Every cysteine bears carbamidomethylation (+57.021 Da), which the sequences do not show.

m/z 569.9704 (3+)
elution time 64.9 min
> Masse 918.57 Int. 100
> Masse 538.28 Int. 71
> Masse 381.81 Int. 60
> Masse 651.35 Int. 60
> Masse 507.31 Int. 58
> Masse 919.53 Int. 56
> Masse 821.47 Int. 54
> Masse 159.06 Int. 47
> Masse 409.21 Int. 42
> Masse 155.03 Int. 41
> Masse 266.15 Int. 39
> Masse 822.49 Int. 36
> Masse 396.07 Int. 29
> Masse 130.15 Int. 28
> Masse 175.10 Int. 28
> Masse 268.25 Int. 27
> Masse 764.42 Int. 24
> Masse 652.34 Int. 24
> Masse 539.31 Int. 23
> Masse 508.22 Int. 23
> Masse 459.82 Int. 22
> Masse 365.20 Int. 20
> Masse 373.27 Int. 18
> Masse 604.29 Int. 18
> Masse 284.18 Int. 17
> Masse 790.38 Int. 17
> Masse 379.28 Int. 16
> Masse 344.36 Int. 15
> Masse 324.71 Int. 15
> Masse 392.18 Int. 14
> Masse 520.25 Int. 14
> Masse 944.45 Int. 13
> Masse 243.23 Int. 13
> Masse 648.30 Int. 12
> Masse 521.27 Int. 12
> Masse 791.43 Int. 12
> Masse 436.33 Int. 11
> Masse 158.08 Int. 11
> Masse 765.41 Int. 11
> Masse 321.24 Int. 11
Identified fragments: 175.10 (y1), 409.21 (y3), 538.28 (y4), 651.35 (y5), 764.42 (y6), 821.47 (y7), 918.57 (y8), 459.82 (y8^2), 379.28 (b4), 507.31 (b5), 604.29 (b6), 790.38 (b7), 396.07 (b7^2), 944.45 (b9), 158.08 (y1-NH3), 321.24 (y2-NH3), 392.18 (y3-NH3), 520.25 (y4-H2O or b10-H2O^2), 159.06 (imm. W), 508.22 (b5 13C), 539.31 (y4 13C), 652.34 (y5 13C), 765.41 (y6 13C), 822.49 (y7 13C), 919.53 (y8 13C)
Top hit: AAVHQPWPGLIEAYR
Assignment confidence: almost certain
PTMs: none | Calculated monoisotopic mass: 1706.8893 Da | Precursor mass error: +0.1 ppm | From protein: Threonine synthase (thrC, A0R220) | Position in protein: 6-20 | Taxon: Mycolicibacterium smegmatis | Neutral mass: 1706.889 Da

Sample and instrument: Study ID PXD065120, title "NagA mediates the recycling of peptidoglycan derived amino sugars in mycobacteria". Sample origin: Mycolicibacterium smegmatis. Conditions of this sample: material: whole cells; medium: Middlebrook 7H9; time: mid-exponential phase (OD600 0.8); genotype: nagA deletion mutant. Digestion was done with trypsin. Instrument: Orbitrap Fusion. Low-resolution MS/MS; allow 0.5 m/z on fragment masses.